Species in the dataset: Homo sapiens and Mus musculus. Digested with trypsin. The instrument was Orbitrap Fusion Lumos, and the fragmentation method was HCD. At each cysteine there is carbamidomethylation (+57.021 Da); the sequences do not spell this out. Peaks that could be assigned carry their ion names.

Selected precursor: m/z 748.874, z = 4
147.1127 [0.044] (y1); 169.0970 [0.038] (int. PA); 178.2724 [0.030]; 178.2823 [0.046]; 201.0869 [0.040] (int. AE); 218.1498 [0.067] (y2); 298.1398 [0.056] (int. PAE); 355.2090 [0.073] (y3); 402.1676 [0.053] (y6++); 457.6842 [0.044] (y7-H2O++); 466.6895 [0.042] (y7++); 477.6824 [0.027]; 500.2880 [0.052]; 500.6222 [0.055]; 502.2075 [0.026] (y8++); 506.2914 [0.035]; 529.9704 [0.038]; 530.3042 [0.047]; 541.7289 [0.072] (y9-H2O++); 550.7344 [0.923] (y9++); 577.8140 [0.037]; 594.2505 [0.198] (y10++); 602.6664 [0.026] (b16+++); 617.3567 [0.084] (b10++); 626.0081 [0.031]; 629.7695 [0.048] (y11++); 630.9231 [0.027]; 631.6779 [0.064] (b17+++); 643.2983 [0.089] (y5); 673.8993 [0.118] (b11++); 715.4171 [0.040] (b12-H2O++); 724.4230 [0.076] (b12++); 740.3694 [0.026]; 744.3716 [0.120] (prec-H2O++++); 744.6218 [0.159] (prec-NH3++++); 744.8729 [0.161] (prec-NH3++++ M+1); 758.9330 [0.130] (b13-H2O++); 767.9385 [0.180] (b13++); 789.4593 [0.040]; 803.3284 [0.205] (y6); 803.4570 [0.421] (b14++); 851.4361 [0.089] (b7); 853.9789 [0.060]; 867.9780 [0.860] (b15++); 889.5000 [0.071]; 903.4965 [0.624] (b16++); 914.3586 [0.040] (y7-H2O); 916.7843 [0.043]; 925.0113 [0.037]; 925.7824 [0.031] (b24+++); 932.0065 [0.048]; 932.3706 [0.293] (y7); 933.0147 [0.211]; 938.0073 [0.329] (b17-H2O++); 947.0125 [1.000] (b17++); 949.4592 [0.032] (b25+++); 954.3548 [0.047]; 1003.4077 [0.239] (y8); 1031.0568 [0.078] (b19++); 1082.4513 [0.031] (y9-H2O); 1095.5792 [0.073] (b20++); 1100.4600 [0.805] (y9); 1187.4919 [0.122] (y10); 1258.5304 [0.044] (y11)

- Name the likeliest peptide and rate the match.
  (-17.03)-QQRINLDRLIITSAEASPAECCQHAK, very high, 99%

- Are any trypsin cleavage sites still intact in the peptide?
  2, on the C-terminal side of R3 and R8.

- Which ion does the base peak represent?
  m/z 947.0125 is assigned as b17++, that is, the first 17 residues (QQRINLDRLIITSAEAS), charge 2+.